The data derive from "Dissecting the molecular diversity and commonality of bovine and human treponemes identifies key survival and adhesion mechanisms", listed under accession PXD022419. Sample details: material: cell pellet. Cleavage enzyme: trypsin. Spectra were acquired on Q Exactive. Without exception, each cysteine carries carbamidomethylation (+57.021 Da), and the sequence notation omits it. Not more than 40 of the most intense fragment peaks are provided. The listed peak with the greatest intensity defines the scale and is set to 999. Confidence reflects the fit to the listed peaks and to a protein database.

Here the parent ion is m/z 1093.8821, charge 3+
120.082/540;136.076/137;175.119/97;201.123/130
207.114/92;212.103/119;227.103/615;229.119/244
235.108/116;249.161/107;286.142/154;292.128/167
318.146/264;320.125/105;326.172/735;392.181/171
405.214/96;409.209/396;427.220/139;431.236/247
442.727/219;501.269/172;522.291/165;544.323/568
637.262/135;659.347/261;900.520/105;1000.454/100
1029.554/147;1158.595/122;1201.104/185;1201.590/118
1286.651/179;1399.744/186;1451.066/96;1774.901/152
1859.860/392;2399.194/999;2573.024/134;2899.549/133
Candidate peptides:
1. IDGFSFTIPEVTISEEDIQEELKDIQQR (prob. 90%)
Formula: C144H227N35O52; Calculated monoisotopic mass: 3278.6194 Da; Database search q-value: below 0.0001; Observed mass: 3278.624 Da; Residues the ladder does not order: I1-D2, F4-I8, P9-D17, L22-K23
Explained peaks: 2399.194 is y_20+, 326.172 is internal PEV, 227.103 is internal PE, 544.323 is y_4+, 120.082 is F immonium, 659.347 is y_5+, 431.236 is y_3+, 229.119 is b_2+, 1399.744 is y_11+, 1286.651 is y_10+, 292.128 is internal GFS, 286.142 is b_3+, 1029.554 is y_8+, 427.220 is internal PEVT, 201.123 is a_2+, 1158.595 is y_9+, 235.108 is internal FS, 320.125 is internal DGF, 900.520 is y_7+, 175.119 is y_1+, 207.114 is internal FS-CO